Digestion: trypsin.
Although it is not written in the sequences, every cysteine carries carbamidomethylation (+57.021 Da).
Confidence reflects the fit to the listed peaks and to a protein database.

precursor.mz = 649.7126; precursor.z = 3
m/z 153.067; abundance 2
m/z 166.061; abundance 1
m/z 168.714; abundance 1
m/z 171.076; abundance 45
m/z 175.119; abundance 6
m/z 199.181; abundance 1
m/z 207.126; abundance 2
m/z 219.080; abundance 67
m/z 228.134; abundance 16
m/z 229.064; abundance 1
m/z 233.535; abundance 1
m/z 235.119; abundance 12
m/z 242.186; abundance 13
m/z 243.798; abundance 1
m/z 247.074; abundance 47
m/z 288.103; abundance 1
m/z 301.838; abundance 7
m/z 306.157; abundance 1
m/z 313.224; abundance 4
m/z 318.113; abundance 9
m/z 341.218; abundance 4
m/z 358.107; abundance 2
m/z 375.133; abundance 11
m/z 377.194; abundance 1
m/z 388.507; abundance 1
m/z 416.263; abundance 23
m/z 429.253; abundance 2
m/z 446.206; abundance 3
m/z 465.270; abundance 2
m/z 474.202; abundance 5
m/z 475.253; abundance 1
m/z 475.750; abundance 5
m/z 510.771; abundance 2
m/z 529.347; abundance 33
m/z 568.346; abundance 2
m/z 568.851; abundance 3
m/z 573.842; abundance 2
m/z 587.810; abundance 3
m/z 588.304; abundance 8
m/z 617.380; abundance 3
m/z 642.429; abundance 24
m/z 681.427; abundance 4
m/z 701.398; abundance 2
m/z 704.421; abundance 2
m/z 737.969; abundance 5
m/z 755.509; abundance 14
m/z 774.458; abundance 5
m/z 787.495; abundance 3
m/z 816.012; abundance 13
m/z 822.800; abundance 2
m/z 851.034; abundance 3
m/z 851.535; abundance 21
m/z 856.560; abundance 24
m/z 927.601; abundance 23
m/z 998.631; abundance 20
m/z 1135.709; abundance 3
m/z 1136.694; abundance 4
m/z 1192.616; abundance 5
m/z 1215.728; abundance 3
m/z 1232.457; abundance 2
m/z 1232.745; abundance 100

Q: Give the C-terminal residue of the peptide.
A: Arginine, i.e. R.

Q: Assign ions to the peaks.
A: 175.119 y1, 207.126 internal PH-CO, 219.080 a2, 228.134 internal AGV, 229.064 b2-H2O, 235.119 internal PH, 242.186 internal LK, 247.074 b2, 306.157 internal PHA, 318.113 b3, 341.218 internal AGVL, 375.133 b4, 377.194 internal PHAA, 416.263 y4, 446.206 a5, 474.202 b5, 475.253 b9^2, 510.771 b10^2, 529.347 y5, 568.346 y11^2, 587.810 b12-H2O^2, 588.304 b12-NH3^2, 642.429 y6, 755.509 y7, 851.034 y17^2, 856.560 y8, 927.601 y9, 998.631 y10, 1135.709 y11, 1192.616 b12, 1215.728 y12-NH3, 1232.745 y12

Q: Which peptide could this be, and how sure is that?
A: DMAGVLKPHAATLLIGAIR (99%)

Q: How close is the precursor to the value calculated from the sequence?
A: Calculation gives m/z 649.7118, hence an error of +1.2 ppm.

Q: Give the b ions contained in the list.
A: b2, b3, b4, b5, b9, b10 and b12.